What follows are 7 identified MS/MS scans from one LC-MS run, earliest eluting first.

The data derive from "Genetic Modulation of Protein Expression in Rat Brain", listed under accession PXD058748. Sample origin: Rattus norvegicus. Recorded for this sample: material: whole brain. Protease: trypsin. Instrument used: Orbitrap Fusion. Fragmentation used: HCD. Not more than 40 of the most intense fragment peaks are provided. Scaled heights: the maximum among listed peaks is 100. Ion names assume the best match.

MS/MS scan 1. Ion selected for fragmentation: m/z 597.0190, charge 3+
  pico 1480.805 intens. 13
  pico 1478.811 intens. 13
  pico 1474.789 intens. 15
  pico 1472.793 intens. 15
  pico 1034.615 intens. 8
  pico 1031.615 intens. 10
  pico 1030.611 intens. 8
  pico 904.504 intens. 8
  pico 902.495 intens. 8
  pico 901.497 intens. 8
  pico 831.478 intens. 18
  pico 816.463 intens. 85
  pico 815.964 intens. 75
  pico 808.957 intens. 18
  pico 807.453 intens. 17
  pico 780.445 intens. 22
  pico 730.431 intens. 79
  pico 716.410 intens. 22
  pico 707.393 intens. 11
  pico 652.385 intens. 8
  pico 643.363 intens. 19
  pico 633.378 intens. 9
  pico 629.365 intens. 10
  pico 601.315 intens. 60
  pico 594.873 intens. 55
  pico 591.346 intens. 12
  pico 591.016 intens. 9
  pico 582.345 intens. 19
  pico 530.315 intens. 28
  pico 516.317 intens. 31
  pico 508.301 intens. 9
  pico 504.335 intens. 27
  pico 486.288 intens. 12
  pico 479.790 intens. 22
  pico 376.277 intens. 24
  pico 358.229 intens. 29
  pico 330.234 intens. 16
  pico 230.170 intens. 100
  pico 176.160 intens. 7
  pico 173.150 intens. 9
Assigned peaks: y1 = 376.28, y2 = 504.34, y3 = 633.38, y4 = 730.43, y5 = 831.48, y6++ = 594.87, y7++ = 652.39, y8++ = 716.41, b1 = 358.23, b2 = 486.29, b3 = 601.32, b4++ = 479.79, b5++ = 530.32, b7++ = 643.36, b8++ = 707.39, a1 = 330.23, parent-H2O+++ = 591.02, parent-NH3+++ = 591.35, intact tag = 230.17
Match: (tmt)-QQDK(tmt)TPEQK(tmt) (confidence 99%)
Monoisotopic mass: 1788.0350 Da

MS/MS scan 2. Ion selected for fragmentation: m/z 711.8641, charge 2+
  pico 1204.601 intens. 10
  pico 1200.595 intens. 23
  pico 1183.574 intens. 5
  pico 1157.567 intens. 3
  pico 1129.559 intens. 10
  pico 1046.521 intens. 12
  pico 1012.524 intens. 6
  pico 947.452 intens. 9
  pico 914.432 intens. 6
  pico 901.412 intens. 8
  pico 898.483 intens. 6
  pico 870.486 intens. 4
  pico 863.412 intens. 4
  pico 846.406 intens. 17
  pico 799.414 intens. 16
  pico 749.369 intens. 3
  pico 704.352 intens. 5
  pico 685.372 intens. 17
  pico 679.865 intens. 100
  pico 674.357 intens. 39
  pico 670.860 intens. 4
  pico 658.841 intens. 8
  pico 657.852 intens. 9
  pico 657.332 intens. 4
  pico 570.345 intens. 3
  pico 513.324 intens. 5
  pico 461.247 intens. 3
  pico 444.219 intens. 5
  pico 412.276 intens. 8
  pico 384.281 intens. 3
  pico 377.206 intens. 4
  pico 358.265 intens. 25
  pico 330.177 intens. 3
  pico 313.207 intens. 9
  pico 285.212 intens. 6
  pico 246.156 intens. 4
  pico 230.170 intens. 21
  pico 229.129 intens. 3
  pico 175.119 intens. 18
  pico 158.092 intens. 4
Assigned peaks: y1 = 175.12, y2 = 246.16, y4 = 461.25, y6 = 674.36, y8 = 846.41, y9 = 947.45, y10 = 1046.52, b1 = 377.21, b5 = 749.37, b6 = 863.41, y1-NH3 = 158.09, y2-NH3 = 229.13, y3-NH3 = 330.18, y4-NH3 = 444.22, y6-NH3 = 657.33, b2-CH4SO = 412.28, b3-CH4SO = 513.32, b4-CH4SO = 570.35, b5-CH4SO = 685.37, b6-CH4SO = 799.41, b7-CH4SO = 898.48, b8-CH4SO = 1012.52, parent-CH4SO++ = 679.87, intact tag = 230.17
Match: (tmt)-M(ox)VTGDNVNTAR (confidence 99%)
Monoisotopic mass: 1421.7136 Da

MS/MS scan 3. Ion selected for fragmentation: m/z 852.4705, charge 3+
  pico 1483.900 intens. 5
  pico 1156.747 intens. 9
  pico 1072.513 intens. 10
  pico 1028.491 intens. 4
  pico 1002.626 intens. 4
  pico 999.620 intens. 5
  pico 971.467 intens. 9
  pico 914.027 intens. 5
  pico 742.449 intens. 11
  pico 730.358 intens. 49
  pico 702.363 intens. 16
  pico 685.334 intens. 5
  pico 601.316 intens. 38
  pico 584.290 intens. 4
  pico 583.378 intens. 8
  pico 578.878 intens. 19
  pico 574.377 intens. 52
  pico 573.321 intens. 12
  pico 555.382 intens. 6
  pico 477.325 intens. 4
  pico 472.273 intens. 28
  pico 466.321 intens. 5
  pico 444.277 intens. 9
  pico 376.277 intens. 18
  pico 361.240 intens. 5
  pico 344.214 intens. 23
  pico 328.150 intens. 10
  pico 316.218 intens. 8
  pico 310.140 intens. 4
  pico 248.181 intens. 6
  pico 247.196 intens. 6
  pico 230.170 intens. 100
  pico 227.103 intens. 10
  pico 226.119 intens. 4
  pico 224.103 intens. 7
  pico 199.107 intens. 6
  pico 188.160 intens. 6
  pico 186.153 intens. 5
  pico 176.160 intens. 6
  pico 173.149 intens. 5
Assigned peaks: y1 = 376.28, y2 = 477.33, y3 = 574.38, y4++ = 466.32, y6 = 1156.75, y6++ = 578.88, y9 = 1483.90, y9++ = 742.45, b1 = 344.21, b2 = 472.27, b3 = 601.32, b4 = 730.36, b7 = 971.47, b8 = 1072.51, b3-NH3 = 584.29, a1 = 316.22, a2 = 444.28, a3 = 573.32, a4 = 702.36, internal TP = 199.11, internal PQ = 226.12, internal EP = 227.10, internal TPE-H2O = 310.14, internal TPE = 328.15, internal PQK(tmt) = 583.38, intact tag = 230.17
Match: (tmt)-NQEEPGSTPETPQK(tmt)PTK(tmt) (confidence 99%)
Monoisotopic mass: 2554.3847 Da
From protein: Rho GTPase activating protein 31 (Arhgap31, D4A987)

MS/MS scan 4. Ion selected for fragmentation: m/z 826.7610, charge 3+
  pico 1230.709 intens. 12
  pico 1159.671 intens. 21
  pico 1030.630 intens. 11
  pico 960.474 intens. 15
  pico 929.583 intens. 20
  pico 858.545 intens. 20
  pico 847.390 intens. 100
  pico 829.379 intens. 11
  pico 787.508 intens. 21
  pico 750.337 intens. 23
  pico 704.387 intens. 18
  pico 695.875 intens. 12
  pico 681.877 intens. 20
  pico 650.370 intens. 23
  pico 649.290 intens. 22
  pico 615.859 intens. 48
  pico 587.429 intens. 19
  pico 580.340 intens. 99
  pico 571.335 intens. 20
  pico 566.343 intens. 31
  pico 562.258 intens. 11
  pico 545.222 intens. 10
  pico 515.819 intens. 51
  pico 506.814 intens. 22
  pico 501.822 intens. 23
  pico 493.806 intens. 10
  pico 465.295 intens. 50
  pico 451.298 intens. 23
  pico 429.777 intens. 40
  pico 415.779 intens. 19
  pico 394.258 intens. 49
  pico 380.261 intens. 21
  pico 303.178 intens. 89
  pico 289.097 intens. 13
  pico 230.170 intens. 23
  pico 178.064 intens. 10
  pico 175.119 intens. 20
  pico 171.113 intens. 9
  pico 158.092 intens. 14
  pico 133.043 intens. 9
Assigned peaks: y1 = 175.12, y3 = 303.18, y6 = 562.26, y7 = 649.29, y8 = 750.34, y9 = 847.39, y10 = 960.47, b1 = 587.43, b3 = 787.51, b3++ = 394.26, b4 = 858.55, b4++ = 429.78, b5 = 929.58, b5++ = 465.30, b6 = 1030.63, b6++ = 515.82, b7 = 1159.67, b7++ = 580.34, b8 = 1230.71, b8++ = 615.86, b9++ = 695.88, y1-NH3 = 158.09, y9-H2O = 829.38, b6-H2O++ = 506.81, b7-H2O++ = 571.34, internal C(cam)Q = 289.10, internal PTSSGD = 545.22, imm C(cam) = 133.04, intact tag = 230.17
Match: (tmt)-K(tmt)AEAATEAC(cam)QLPTSSGDAGR (confidence 99%)
Monoisotopic mass: 2477.2586 Da
From protein: DCN1-like protein 3 (Dcun1d3, Q4V8B2)

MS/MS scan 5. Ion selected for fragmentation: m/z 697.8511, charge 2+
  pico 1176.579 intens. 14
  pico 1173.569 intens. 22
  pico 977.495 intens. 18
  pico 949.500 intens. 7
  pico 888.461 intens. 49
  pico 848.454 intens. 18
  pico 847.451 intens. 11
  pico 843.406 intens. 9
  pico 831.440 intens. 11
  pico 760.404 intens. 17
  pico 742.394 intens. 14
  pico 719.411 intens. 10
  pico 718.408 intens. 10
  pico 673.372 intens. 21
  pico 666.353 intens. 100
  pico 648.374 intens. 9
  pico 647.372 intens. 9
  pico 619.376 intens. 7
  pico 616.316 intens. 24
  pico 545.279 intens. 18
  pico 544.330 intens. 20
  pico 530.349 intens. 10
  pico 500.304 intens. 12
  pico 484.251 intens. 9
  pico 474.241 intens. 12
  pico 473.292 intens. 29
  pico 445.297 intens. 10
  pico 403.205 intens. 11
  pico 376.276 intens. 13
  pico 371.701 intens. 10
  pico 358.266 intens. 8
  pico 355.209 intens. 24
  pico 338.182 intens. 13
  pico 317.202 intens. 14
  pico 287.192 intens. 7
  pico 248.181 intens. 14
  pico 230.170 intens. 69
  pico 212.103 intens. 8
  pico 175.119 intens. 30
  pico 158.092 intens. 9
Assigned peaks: y1 = 175.12, b1 = 287.19, b3 = 500.30, b4 = 647.37, b5 = 718.41, b6 = 847.45, y1-NH3 = 158.09, y3-CH4SO = 355.21, y4-CH4SO = 484.25, a2 = 358.27, a4 = 619.38, intact tag = 230.17
Match: (tmt)-GVNFAEEPM(ox)R (confidence 90%)
Monoisotopic mass: 1393.6863 Da
From protein: cAMP-dependent protein kinase type II-beta regulatory subunit (Prkar2b, P12369)

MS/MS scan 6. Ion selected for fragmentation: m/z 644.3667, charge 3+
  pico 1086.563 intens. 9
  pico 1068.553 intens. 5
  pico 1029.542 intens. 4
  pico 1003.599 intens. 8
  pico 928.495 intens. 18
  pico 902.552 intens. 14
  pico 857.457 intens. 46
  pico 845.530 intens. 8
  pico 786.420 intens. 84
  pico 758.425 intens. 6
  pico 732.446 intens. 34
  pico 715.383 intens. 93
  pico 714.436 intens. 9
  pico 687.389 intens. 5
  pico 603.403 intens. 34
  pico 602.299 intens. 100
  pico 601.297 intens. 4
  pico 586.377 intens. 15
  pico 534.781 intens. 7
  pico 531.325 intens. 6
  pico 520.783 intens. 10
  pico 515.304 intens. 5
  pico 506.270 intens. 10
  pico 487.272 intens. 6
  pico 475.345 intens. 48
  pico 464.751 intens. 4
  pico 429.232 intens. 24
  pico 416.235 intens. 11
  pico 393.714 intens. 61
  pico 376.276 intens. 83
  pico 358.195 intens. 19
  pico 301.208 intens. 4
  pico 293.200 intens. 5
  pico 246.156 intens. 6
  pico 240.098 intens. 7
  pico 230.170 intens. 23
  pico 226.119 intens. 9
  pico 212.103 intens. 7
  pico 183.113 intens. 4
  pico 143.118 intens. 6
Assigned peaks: y1 = 376.28, y2 = 475.35, y3 = 603.40, y4 = 732.45, y5 = 845.53, y6 = 902.55, y7 = 1003.60, b1 = 301.21, b2 = 416.24, b3 = 487.27, b4 = 602.30, b5 = 715.38, b6 = 786.42, b7 = 857.46, b8 = 928.50, b9 = 1029.54, b10 = 1086.56, y3-NH3 = 586.38, y4-H2O = 714.44, b10-H2O = 1068.55, a5 = 687.39, a6 = 758.43, intact tag = 230.17
Match: (tmt)-ADADLAAATGLEQVK(tmt) (confidence 99%)
Monoisotopic mass: 1930.0777 Da

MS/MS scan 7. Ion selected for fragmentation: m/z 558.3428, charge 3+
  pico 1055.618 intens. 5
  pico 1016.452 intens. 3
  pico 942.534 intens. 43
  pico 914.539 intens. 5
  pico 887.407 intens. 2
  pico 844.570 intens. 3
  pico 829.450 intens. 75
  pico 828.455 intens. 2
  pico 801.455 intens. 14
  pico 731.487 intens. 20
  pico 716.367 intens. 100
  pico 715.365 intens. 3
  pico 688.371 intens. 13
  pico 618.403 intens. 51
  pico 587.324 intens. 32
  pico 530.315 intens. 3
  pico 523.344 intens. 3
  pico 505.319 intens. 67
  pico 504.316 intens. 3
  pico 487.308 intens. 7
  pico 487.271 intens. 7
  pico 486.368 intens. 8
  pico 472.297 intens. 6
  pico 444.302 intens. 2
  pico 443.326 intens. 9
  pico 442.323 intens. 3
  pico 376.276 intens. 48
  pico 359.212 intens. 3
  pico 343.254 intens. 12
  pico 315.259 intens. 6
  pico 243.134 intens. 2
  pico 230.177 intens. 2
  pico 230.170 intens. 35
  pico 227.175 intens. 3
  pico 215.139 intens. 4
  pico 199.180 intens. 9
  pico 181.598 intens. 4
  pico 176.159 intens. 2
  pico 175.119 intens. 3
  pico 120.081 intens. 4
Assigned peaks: y1 = 376.28, y2 = 505.32, y3 = 618.40, y4 = 731.49, y5 = 844.57, b1 = 343.25, b2 = 472.30, b3 = 587.32, b4 = 716.37, b5 = 829.45, b6 = 942.53, b7 = 1055.62, y2-H2O = 487.31, a1 = 315.26, a2 = 444.30, a4 = 688.37, a5 = 801.46, a6 = 914.54, internal IL-CO = 199.18, internal EI-CO = 215.14, internal IL = 227.18, internal EI = 243.13, intact tag = 230.17
Match: (tmt)-LEDEILLLEK(tmt) (confidence 99%)
Monoisotopic mass: 1672.0064 Da
From protein: Melanoma inhibitory activity protein 2 (Mia2, A0A8I5ZSK4)